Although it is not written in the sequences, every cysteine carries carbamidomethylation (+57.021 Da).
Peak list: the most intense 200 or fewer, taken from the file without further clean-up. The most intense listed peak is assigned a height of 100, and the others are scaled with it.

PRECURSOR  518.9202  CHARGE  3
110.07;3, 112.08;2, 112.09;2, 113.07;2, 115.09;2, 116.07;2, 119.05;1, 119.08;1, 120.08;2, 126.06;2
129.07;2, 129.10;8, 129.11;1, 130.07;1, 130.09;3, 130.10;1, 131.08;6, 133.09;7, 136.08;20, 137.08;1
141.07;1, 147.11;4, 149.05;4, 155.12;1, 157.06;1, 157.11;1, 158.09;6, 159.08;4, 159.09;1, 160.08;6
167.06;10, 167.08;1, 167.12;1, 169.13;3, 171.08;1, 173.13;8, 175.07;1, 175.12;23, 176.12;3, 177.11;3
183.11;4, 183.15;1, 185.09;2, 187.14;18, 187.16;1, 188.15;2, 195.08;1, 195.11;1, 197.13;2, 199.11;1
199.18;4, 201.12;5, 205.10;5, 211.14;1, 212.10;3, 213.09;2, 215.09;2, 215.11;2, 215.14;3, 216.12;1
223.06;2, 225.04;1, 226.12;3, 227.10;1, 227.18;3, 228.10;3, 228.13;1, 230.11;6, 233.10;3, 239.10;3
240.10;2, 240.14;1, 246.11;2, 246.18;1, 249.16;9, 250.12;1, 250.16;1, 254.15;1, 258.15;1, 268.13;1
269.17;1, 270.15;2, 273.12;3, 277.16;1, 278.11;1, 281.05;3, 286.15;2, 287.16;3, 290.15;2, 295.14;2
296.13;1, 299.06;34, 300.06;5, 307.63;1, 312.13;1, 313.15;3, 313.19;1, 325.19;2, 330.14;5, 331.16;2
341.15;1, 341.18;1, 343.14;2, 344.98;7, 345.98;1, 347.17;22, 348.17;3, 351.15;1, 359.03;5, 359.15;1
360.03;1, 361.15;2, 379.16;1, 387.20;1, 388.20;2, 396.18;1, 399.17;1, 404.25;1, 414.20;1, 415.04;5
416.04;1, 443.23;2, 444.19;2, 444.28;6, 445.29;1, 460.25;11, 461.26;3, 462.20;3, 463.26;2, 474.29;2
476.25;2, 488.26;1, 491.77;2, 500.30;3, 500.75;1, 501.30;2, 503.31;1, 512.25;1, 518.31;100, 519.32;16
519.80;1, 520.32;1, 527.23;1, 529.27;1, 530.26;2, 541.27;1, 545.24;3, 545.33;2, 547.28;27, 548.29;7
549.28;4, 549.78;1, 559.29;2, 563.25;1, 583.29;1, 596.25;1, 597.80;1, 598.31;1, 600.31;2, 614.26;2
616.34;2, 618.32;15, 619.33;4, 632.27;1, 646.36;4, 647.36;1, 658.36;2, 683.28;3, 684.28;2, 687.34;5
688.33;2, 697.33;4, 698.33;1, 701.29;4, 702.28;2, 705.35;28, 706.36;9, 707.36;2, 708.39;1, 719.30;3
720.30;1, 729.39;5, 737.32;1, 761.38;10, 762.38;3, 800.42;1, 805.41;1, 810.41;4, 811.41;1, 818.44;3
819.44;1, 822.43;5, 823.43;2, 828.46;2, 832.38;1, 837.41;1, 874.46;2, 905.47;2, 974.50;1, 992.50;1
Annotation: 175.12 is y(1), 290.15 is y(2), 347.17 is y(3), 460.25 is y(4), 547.28 is y(5), 618.32 is y(6), 705.35 is y(7), 818.44 is y(8), 905.47 is y(9), 992.50 is y(10), 597.80 is y(12)^2, 233.10 is b(2), 361.15 is b(3), 462.20 is b(4), 563.25 is b(5), 737.32 is b(7), 157.11 is y(1)-H2O, 158.09 is y(1)-NH3, 273.12 is y(2)-NH3, 330.14 is y(3)-NH3, 443.23 is y(4)-NH3, 529.27 is y(5)-H2O, 530.26 is y(5)-NH3, 600.31 is y(6)-H2O, 687.34 is y(7)-H2O, 688.33 is y(7)-NH3, 800.42 is y(8)-H2O, 974.50 is y(10)-H2O, 215.09 is b(2)-H2O, 343.14 is b(3)-H2O, 444.19 is b(4)-H2O, 545.24 is b(5)-H2O, 632.27 is b(6)-H2O, 719.30 is b(7)-H2O, 832.38 is b(8)-H2O, 205.10 is a(2), 228.10 is SAS-H2O internal, 240.14 is SLG-H2O internal, 246.11 is SAS internal, 258.15 is SLG internal, 313.15 is TQT-H2O internal, 331.16 is TQT internal, 112.09 is immonium R-NH3, 129.11 is immonium R, 159.09 is y(1)-NH3 isotope, 176.12 is y(1) isotope, 348.17 is y(3) isotope, 461.26 is y(4) isotope, 548.29 is y(5) isotope, 598.31 is y(12)^2 isotope, 619.33 is y(6) isotope, 706.36 is y(7) isotope, 707.36 is y(7) 2nd isotope, 720.30 is b(7)-H2O isotope, 819.44 is y(8) isotope
Top candidate: MTQTTSSLSASLGDR (very strong, 99%)
Modifications: none
Elemental formula: C61H107N19O26S
Monoisotopic mass: 1553.7355 Da
Precursor mass error: +2.1 ppm
Share of listed intensity explained: 32%
Neutral mass: 1553.739 Da
Peptide ends: one end was not made by the enzyme

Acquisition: The protease here was trypsin. The instrument was Q Exactive HF, and the fragmentation method was HCD.